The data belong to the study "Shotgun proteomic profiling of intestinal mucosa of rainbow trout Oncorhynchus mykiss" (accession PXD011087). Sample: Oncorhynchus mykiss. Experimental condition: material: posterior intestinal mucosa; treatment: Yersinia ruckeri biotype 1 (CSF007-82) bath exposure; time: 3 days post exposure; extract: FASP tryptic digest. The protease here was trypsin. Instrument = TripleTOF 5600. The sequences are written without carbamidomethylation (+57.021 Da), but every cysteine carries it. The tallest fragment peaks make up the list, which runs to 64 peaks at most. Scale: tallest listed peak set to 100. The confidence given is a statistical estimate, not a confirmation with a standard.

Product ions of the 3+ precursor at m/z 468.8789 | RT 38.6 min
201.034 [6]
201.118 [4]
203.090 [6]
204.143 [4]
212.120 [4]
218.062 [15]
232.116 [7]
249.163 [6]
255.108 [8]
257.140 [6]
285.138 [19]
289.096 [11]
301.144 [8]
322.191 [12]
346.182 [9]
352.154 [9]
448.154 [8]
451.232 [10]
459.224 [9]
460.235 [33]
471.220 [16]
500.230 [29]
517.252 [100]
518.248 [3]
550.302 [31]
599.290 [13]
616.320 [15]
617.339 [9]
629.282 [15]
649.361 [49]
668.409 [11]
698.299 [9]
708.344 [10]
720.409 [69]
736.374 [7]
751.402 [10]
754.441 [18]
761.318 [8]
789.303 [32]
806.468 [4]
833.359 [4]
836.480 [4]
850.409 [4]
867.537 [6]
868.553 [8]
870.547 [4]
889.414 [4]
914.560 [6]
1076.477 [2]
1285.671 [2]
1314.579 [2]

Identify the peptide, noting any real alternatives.
* FHWTGCVGNGNR (high)

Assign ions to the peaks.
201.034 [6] [n/a]
201.118 [4] [n/a]
203.090 [6] [n/a]
204.143 [4] [n/a]
212.120 [4] [n/a]
218.062 [15] [GC internal]
232.116 [7] [n/a]
249.163 [6] [n/a]
255.108 [8] [n/a]
257.140 [6] [a2]
285.138 [19] [b2]
289.096 [11] [n/a]
301.144 [8] [n/a]
322.191 [12] [n/a]
346.182 [9] [y3]
352.154 [9] [n/a]
448.154 [8] [n/a]
451.232 [10] [n/a]
459.224 [9] [n/a]
460.235 [33] [y4]
471.220 [16] [b3]
500.230 [29] [y5-NH3]
517.252 [100] [y5]
518.248 [3] [n/a]
550.302 [31] [n/a]
599.290 [13] [y6-NH3]
616.320 [15] [y6]
617.339 [9] [n/a]
629.282 [15] [b5]
649.361 [49] [n/a]
668.409 [11] [n/a]
698.299 [9] [n/a]
708.344 [10] [n/a]
720.409 [69] [n/a]
736.374 [7] [n/a]
751.402 [10] [n/a]
754.441 [18] [n/a]
761.318 [8] [a6]
789.303 [32] [b6]
806.468 [4] [n/a]
833.359 [4] [y8]
836.480 [4] [n/a]
850.409 [4] [n/a]
867.537 [6] [n/a]
868.553 [8] [n/a]
870.547 [4] [n/a]
889.414 [4] [n/a]
914.560 [6] [n/a]
1076.477 [2] [n/a]
1285.671 [2] [n/a]
1314.579 [2] [n/a]

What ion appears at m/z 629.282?
You are looking at b5 at m/z 629.282, which corresponds to the first 5 residues (FHWTG), charge 1+.

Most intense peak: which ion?
The peak at m/z 517.252 is the ion y5, which here means the last 5 residues (GNGNR), charge 1+.

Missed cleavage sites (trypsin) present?
No site was missed.

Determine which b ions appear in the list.
b2, b3, b5 and b6.